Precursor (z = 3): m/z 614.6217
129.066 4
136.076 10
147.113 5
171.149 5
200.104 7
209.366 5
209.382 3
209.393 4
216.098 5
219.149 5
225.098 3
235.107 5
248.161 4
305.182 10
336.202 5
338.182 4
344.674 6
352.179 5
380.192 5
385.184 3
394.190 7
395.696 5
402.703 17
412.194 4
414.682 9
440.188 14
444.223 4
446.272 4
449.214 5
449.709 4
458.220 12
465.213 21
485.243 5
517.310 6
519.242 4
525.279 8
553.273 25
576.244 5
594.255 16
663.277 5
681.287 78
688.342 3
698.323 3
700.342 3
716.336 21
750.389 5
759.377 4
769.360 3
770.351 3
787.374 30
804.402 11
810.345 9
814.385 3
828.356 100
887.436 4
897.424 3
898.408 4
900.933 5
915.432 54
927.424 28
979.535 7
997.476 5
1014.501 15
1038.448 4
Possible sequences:
1) TNSHIYAQVFSEC[+57.0215]GTK: high
Formula: C79H120N22O27S
Mass error: +1.0 ppm
Intensity explained: 82%
Bond coverage: 13 of 15
Protein's organism: Cupriavidus necator
Precursor neutral mass: 1840.843 Da
Peak labels: immonium Y (136.076), y1 (147.113), int. AQ (200.104), b2 (216.098), int. SH (225.098), int. YA (235.107), y2 (248.161), y3 (305.182), int. SHI (338.182), b7-H2O++ (385.184), b7++ (394.190), a4 (412.194), y7++ (414.682), b4 (440.188), b8-H2O++ (449.214), b8-NH3++ (449.709), b8++ (458.220), y4 (465.213), y9-H2O++ (519.242), a5 (525.279), b5 (553.273), y5-H2O (576.244), y5 (594.255), y6-H2O (663.277), y6 (681.287), a6 (688.342), b6-H2O (698.323), b6 (716.336), a7 (759.377), b7-H2O (769.360), b7-NH3 (770.351), b7 (787.374), y7-H2O (810.345), y7 (828.356), a8 (887.436), b8-H2O (897.424), b8-NH3 (898.408), b8 (915.432), y8 (927.424), b9-NH3 (997.476), b9 (1014.501), y9-NH3 (1038.448)
Apparently also in the isolation window: VVHVLTHDSIGLGEDGPTHQPVEHAASLR, charge 5, m/z 615.12; its peaks: b3 (336.202), y4 (446.272), y5 (517.310), y9 (979.535)

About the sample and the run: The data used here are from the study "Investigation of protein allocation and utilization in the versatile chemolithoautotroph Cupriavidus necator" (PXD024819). Species: Cupriavidus necator H16. The sample: strain: H16 (DSM 428); genome: GCA_000009285.2; material: whole cells; setting: chemostat steady state; medium: minimal medium, ammonium limitation (fructose carbon source); dilution rate: 0.20 per hour. Digested with trypsin. Spectra from Q Exactive HF, fragmentation method HCD.